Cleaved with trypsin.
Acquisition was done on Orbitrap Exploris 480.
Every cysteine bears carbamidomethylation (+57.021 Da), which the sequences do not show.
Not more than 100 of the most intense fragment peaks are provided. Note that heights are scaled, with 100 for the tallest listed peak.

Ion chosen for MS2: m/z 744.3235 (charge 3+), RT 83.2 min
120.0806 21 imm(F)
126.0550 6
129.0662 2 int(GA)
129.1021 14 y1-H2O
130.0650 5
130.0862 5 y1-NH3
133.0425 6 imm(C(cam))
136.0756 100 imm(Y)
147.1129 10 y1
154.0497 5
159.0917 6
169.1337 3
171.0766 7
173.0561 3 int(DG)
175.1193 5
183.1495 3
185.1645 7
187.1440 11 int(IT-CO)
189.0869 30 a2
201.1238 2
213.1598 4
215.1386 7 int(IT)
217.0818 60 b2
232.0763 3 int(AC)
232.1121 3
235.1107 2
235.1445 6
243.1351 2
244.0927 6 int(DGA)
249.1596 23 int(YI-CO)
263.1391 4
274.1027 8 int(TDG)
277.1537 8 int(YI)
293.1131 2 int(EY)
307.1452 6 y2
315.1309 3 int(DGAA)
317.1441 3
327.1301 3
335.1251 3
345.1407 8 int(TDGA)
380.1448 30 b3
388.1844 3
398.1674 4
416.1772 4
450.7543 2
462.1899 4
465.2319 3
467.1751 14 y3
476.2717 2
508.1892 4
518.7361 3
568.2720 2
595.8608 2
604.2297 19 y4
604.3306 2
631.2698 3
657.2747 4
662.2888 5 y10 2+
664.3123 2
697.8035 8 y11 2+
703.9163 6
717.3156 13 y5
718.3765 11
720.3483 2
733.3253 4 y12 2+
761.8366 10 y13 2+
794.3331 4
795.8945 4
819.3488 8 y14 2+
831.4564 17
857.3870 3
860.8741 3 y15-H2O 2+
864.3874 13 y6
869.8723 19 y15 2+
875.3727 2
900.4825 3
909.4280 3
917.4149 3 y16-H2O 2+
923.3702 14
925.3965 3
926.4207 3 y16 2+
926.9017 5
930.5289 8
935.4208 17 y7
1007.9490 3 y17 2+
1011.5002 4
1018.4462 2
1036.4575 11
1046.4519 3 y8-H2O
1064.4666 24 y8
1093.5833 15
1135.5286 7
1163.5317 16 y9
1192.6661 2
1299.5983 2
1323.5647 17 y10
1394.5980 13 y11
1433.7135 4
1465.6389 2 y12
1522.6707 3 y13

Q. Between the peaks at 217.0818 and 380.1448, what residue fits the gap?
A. The peaks are 163.0630 apart, matching tyrosine (Y) with residue mass 163.0633.

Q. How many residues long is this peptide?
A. It contains 19 residues.

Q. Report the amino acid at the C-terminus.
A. Lysine, i.e. K.

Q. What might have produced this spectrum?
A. SEYITDGAACVEAFLHCCK - almost certain, 99%

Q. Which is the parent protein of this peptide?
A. Complement component c3-1 (C3, F8R8R0), residues 701 to 719 (other genes whose proteins hold it: 1).

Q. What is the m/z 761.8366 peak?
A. m/z 761.8366 is due to y13 2+, that is, the last 13 residues (GAACVEAFLHCCK), charge 2+.

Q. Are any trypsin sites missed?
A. No.